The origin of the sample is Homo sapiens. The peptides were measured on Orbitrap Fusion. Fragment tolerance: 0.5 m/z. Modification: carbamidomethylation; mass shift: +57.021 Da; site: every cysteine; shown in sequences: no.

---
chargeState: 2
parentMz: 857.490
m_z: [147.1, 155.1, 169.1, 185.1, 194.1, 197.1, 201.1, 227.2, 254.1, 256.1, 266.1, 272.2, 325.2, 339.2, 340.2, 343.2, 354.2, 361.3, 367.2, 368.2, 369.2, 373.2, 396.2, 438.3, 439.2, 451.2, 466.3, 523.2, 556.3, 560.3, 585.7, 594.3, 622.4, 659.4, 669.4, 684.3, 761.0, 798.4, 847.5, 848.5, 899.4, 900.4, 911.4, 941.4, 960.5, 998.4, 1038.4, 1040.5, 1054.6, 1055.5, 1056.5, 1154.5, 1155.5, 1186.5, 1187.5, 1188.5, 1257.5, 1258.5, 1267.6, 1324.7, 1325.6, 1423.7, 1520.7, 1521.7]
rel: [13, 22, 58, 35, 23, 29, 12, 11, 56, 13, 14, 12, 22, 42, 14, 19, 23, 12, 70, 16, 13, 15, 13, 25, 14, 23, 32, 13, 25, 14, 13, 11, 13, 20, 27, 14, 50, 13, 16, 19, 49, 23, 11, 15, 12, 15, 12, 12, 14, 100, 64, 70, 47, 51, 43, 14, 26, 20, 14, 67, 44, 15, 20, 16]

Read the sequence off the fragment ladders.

The precursor at m/z 857.490 with charge 2+ has a neutral mass of 1712.965 Da.

Beginning at water plus a proton (19.018), read the y ions from the C-terminus:
y? 155.1: +136.1 = residues not identified by this step
y? 354.2: +199.1 = a gap consistent with A + K/Q
y? 556.3: +202.1 = a gap consistent with A + M, or D + S, or T + T
y? 669.4: +113.1 = L/I
y? 798.4: +129.0 = E
y? 899.4: +101.0 = T
y? 998.4: +99.0 = V
y? 1055.5: +57.1 = G
y? 1154.5: +99.0 = V
y? 1267.6: +113.1 = L/I
y? 1324.7: +57.1 = G
y? 1423.7: +99.0 = V
y? 1520.7: +97.0 = P
Subtracting the last y ion from MH+: 193.3 = residues not identified by this step

The b series goes from the N-terminus, and its starting value is a proton (1.007):
b? 194.1: +193.1 = residues not identified by this step
b? 560.3: +366.2 = residues not identified by this step
b? 659.4: +99.1 = V

That gives <193.1>PVGLVGVTEL<202.1><199.1><136.1>; these steps do not settle the rest. Read L as L or I.

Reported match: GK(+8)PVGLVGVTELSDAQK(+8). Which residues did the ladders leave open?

193.1 = GK(+8) (calculated 193.131)
202.1 = SD (calculated 202.059)
199.1 = AQ (calculated 199.096)
136.1 = K(+8) (calculated 136.109)
Its calculated mass is 1712.964 Da, and the precursor gives 1712.965.

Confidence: 0.99
Labelled peaks: y1 +K(+8) = 155.1; y3 +AQ = 354.2; y5 +SD = 556.3; y6 +L = 669.4; y7 +E = 798.4; y8 +T = 899.4; y9 +V = 998.4; y10 +G = 1055.5; y11 +V = 1154.5; y12 +L = 1267.6; y13 +G = 1324.7; y14 +V = 1423.7; y15 +P = 1520.7; y15++ = 761.0; b2 +GK(+8) = 194.1; b6 = 560.3; b7 +V = 659.4; b11++ = 523.2; y2-NH3 = 266.1; y4-H2O = 451.2; b4-NH3 = 373.2; precursor-H2O++ = 848.5; y8 13C = 900.4; y10 13C = 1056.5; y11 13C = 1155.5; y13 13C = 1325.6; y15 13C = 1521.7